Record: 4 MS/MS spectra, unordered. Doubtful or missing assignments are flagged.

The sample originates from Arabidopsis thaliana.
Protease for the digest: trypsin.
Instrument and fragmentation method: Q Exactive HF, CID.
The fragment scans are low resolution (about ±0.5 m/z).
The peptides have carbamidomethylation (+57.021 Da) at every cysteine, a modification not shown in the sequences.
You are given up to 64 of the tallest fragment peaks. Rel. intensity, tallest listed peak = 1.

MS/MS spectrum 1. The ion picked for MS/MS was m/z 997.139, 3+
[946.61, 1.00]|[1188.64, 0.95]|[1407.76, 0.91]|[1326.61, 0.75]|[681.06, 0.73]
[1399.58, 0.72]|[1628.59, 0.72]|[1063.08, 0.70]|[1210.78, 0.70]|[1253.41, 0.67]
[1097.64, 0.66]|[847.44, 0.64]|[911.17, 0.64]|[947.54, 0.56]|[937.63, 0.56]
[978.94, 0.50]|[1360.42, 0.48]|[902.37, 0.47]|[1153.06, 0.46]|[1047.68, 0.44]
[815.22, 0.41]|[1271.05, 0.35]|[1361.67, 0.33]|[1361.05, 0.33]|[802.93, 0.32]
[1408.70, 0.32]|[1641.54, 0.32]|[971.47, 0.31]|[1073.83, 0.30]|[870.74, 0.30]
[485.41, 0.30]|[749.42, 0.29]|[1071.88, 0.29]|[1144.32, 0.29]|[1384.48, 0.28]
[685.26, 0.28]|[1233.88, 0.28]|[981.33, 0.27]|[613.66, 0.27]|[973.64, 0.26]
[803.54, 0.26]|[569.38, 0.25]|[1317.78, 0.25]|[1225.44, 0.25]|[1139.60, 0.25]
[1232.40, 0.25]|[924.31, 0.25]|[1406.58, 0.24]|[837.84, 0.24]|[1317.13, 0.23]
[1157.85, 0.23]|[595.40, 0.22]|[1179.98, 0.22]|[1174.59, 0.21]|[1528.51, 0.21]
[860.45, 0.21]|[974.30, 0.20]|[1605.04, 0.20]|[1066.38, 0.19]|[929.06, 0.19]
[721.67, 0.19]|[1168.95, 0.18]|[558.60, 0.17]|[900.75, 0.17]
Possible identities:
* DALRLPSFM[+15.9949]GQQPFDTASYYAQFYR with an M+1 precursor [0.90]
Intensity explained: 52%
Peak assignments: 485.41 y3, 569.38 b5, 595.40 y4-18, 681.06 b12^2, 802.93 b14^2, 815.22 y13^2, 847.44 y6, 860.45 b15^2, 900.75 b8, 911.17 b16^2, 937.63 b17-18^2, 946.61 b17^2, 971.47 y16^2, 981.33 b18-18^2, 1047.68 b9, 1071.88 b19^2, 1097.64 y8, 1144.32 b20-18^2, 1153.06 b20^2, 1188.64 b21^2, 1210.78 y20^2, 1317.13 b23-18^2, 1326.61 b23^2, 1384.48 y11, 1407.76 b24^2, 1605.04 b14, 1628.59 y13

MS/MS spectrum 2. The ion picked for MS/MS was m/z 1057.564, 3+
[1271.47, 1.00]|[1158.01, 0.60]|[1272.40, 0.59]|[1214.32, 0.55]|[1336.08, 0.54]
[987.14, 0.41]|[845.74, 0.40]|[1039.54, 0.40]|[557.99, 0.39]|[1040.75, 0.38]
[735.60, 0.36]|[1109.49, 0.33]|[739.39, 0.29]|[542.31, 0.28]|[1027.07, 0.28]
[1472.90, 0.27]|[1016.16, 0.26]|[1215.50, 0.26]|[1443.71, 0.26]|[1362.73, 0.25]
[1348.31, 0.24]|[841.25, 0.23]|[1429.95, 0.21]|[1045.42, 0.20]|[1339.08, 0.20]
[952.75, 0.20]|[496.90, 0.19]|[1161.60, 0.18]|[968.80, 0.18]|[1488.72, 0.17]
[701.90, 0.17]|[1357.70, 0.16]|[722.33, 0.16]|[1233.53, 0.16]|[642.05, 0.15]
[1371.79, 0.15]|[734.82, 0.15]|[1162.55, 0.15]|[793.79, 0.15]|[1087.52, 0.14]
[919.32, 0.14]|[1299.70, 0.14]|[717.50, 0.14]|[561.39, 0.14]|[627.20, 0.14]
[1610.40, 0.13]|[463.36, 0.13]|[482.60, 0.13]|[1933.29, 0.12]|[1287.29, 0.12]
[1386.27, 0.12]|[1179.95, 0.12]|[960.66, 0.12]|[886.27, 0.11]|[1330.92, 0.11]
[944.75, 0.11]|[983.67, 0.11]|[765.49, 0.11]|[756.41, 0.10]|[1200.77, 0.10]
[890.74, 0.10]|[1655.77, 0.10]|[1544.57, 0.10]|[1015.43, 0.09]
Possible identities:
* ELASVKINPADVEFIVNELEIEKNVAER with an M+2 precursor [0.80]
* ELASVKIN[+0.9840]PADVEFIVNELEIEKNVAER with an M+1 precursor [0.10]
Peak assignments (first sequence): 722.33 y12^2, 845.74 y7, 890.74 y23^3, 952.75 y25^3 or b9, 1016.16 y17^2, 1087.52 y9, 1109.49 y19^2, 1158.01 y20^2, 1200.77 y10, 1214.32 y21^2, 1271.47 y22^2, 1348.31 b24^2, 1443.71 y12, 1655.77 y14

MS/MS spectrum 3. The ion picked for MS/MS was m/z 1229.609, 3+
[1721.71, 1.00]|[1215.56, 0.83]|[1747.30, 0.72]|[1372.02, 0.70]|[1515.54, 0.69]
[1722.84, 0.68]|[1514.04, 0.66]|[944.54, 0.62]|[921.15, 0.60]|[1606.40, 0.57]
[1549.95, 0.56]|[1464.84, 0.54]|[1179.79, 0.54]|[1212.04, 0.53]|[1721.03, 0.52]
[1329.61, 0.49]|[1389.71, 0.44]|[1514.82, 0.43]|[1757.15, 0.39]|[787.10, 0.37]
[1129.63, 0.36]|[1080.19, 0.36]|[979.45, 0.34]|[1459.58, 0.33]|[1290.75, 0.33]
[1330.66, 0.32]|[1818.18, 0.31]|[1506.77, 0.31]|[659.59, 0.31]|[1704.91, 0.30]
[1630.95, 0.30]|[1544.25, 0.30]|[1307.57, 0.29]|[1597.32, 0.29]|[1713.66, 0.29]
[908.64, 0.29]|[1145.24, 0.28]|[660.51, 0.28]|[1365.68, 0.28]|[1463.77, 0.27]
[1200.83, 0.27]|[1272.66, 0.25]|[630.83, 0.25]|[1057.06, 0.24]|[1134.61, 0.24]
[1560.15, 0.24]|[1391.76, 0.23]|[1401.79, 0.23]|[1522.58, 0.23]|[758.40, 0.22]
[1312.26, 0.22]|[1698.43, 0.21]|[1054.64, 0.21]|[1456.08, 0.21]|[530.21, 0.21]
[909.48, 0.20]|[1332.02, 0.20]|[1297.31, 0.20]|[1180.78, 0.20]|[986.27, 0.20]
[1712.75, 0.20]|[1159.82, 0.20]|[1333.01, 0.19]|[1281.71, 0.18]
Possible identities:
* LTAEVENAKCQNSKLEAAVTQAEQQGEVALNDAR with an M+1 precursor [0.85]
Intensity explained: 35%; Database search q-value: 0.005
Peak assignments: 659.59 y6, 758.40 y7, 908.64 b16^2, 944.54 y9, 979.45 b18^2, 1054.64 y10-18, 1057.06 y20^2, 1134.61 b21-18^2 or y31^3, 1200.83 y11, 1307.57 b24^2, 1329.61 y12, 1330.66 y12+i, 1365.68 y25^2, 1372.02 b25^2, 1464.84 b27^2, 1514.04 b28^2, 1522.58 y28^2, 1549.95 b29^2, 1597.32 b30-18^2, 1606.40 b30^2, 1721.03 b32^2

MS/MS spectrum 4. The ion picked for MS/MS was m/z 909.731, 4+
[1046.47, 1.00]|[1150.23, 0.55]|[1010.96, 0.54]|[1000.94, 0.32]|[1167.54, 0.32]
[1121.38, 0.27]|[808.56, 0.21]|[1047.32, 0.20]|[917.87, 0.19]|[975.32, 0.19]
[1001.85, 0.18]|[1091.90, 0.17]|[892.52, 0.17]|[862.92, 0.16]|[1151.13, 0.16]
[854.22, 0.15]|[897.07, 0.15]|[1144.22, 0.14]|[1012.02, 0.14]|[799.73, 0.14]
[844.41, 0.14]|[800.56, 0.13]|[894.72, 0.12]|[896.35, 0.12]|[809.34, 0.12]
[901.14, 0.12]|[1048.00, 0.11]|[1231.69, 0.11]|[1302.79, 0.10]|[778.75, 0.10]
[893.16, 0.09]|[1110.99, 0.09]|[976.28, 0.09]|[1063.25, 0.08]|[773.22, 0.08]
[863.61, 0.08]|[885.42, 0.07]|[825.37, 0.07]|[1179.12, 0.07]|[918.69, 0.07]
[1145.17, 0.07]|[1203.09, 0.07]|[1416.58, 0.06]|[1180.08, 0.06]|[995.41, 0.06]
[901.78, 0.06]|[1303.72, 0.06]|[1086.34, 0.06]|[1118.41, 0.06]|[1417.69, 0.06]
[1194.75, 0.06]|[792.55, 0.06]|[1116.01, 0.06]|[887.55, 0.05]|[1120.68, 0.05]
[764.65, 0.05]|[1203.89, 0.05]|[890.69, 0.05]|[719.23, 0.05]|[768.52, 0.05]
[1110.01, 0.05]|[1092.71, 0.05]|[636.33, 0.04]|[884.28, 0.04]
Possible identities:
* TSSSSADRPQTLANKAADQGLVILQSPTVGYFRR with an M+1 precursor [0.35]
* TSSSSADRPQTLANKAADQGLVILQ[+0.9840]SPTVGYFRR [0.35]
* TSSSSADRPQTLAN[+0.9840]KAADQGLVILQSPTVGYFRR [0.15]
* TSSSSADRPQTLANKAADQ[+0.9840]GLVILQSPTVGYFRR [0.10]
Peak assignments (first sequence): 636.33 b7, 768.52 y13^2, 773.22 b15^2, 778.75 y21^3, 792.55 b8, 808.56 b16^2, 892.52 b18-18^2, 917.87 y16^2, 975.32 y17^2, 995.41 y8, 1000.94 y27^3, 1010.96 y18^2, 1046.47 y19^2, 1118.41 b11, 1167.54 y21^2, 1231.69 b12, 1302.79 b13, 1303.72 b13+i, 1416.58 b14, 1417.69 b14+i